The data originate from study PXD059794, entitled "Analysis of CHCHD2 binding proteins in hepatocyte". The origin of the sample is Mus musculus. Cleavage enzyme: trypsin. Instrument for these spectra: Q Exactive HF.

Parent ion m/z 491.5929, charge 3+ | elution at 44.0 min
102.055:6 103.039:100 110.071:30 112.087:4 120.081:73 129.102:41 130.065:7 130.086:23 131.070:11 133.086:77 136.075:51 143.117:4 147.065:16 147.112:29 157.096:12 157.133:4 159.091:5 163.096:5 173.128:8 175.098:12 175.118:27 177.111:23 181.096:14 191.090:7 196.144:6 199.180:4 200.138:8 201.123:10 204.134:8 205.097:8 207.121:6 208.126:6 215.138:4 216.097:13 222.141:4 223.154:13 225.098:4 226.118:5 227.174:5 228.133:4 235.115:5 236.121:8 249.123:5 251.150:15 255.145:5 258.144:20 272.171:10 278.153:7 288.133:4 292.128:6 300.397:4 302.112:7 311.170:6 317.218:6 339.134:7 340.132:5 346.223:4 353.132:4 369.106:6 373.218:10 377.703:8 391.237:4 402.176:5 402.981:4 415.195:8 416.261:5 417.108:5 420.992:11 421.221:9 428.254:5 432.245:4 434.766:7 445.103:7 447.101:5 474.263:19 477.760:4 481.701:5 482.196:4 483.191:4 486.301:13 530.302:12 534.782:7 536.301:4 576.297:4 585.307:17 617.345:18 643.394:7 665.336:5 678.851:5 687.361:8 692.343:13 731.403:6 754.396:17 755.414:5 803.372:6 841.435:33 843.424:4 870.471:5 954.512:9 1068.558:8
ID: VGFTNISHMLTPR
P(correct): 0.99
Modifications: none
Formula: C65H105N19O18S
Calculated monoisotopic mass: 1471.7606 Da
Precursor error: -2.5 ppm
Explained intensity: 31%
Cleavages seen: 11 of 12
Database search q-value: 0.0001
Protein: Dimethylglycine dehydrogenase, mitochondrial (Dmgdh, Q9DBT9)
Measured neutral mass: 1471.757 Da
Fragment annotation:
y1+	175.118
y2+	272.171
y3+	373.218
y4+	486.301
y5+	617.345
y6+	754.396
y6++	377.703
y7+	841.435
y7++	421.221
y8+	954.512
y8++	477.760
y9+	1068.558
y9++	534.782
y10++	585.307
b2+	157.096
y2-NH3+	255.145
y10-H2O++	576.297
a2+	129.102
imm. H	110.071
imm. R-NH3	112.087
imm. F	120.081
Probably co-isolated: HLLWDLGK (2+), giving y1+ 147.112, y2+ 204.134, b2+ 251.150, y3+ 317.218, y4+ 432.245, b5+ 665.336, y6+ 731.403